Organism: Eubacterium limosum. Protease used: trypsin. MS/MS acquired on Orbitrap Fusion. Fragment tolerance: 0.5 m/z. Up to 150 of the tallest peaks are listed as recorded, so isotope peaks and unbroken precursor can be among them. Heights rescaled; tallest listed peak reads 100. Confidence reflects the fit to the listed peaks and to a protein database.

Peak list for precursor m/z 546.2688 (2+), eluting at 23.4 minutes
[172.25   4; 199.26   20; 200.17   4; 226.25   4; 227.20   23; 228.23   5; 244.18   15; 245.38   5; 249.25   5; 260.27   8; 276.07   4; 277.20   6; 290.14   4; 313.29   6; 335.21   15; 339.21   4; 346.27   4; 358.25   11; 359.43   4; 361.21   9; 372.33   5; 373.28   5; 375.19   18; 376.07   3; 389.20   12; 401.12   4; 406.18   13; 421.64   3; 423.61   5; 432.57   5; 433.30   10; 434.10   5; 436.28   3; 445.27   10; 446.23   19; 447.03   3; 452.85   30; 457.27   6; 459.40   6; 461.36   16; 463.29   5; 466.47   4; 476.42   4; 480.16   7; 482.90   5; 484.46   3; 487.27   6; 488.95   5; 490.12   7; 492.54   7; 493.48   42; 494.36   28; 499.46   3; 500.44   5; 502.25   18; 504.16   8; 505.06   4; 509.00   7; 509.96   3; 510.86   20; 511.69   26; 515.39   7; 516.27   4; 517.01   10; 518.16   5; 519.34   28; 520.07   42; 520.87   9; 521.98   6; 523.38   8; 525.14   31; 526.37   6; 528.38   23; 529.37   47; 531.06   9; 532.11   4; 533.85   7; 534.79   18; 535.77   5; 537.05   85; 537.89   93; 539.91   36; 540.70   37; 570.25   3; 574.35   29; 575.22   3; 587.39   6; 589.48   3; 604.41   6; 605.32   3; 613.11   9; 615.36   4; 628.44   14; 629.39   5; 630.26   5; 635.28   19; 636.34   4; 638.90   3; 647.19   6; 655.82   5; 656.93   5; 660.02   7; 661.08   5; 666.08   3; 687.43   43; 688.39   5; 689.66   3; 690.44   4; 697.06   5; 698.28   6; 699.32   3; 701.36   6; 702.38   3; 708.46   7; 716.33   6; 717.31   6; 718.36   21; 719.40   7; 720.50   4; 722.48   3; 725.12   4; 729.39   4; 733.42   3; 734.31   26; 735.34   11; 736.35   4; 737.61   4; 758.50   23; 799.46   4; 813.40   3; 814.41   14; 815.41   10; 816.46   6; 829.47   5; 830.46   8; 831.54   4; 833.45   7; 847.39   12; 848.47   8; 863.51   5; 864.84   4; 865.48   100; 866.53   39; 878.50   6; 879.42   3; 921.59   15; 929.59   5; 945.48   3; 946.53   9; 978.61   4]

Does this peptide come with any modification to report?
No modification to report.

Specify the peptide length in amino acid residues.
Number of residues: 9.

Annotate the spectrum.
520.07 y4, 635.28 y5 +D, 734.31 y6 +V, 865.48 y7 +M, 433.30 y7^2, 227.20 b2 +IL, 358.25 b3 +M, 457.27 b4 +V, 687.43 b6 +DD, 945.48 b8 +EE, 502.25 y4-H2O, 847.39 y7-H2O, 199.26 a2, 537.05 precursor-H2O^2, 359.43 b3 isotope, 636.34 y5 isotope, 688.39 b6 isotope, 735.34 y6 isotope, 848.47 y7-H2O isotope, 866.53 y7 isotope

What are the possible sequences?
1. ILMVDDEEK	confident, 99%

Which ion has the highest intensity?
m/z 865.48 is due to y7, that is, the last 7 residues (MVDDEEK), charge 1+.

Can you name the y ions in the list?
y4, y5, y6 and y7.